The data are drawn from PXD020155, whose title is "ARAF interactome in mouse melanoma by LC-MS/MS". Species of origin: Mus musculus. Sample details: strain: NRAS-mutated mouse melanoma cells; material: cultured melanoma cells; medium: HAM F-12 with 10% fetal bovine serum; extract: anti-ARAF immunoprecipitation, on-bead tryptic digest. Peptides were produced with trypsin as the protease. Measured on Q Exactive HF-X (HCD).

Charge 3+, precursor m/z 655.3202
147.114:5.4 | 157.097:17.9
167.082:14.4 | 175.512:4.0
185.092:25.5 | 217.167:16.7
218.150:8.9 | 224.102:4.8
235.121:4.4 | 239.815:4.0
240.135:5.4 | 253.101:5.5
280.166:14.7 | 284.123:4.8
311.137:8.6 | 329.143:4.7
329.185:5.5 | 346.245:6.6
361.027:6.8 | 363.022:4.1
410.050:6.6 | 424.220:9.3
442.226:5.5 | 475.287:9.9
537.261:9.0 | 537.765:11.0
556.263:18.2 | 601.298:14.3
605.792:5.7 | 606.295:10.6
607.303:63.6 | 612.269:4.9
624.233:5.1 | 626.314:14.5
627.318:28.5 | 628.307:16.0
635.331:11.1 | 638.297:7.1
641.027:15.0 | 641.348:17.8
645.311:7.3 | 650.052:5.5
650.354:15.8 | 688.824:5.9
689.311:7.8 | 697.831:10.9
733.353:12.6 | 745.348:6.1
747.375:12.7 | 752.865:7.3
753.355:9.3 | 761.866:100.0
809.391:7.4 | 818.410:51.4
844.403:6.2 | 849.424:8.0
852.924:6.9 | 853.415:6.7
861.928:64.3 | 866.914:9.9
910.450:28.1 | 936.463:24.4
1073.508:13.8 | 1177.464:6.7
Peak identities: 147.114 (y1 +K), 218.150 (y2 +A), 346.245 (y3 +K), 475.287 (y4 +E), 849.424 (y8), 936.463 (y9 +S), 1073.508 (y10 +H), 537.261 (y10^2), 605.792 (y11^2 +H), 697.831 (y13^2 +SP), 733.353 (y14^2 +A), 761.866 (y15^2 +G), 818.410 (y16^2 +L), 861.928 (y17^2 +S), 910.450 (y18^2 +P), 607.303 (y18^3), 329.143 (b4), 442.226 (b5 +L), 745.348 (b16^2), 645.311 (y12-18^2), 688.824 (y13-18^2), 689.311 (y13-17^2), 752.865 (y15-18^2), 753.355 (y15-17^2), 809.391 (y16-18^2), 852.924 (y17-18^2), 853.415 (y17-17^2), 224.102 (b3-18), 311.137 (b4-18), 424.220 (b5-18), 157.097 (int SP-28), 167.082 (int SP-18), 185.092 (int SP), 537.765 (y10^2 iso1)
Possible identities:
1. GSPSLGASPHHSSTGEEKAK: 99%
Mass error: -0.4 ppm
Bond coverage: 14 of 19
Source protein: Rab11 family-interacting protein 5 (Rab11fip5, Q8R361)
Location: 479-498
Species: Mus musculus
Precursor neutral mass: 1962.939 Da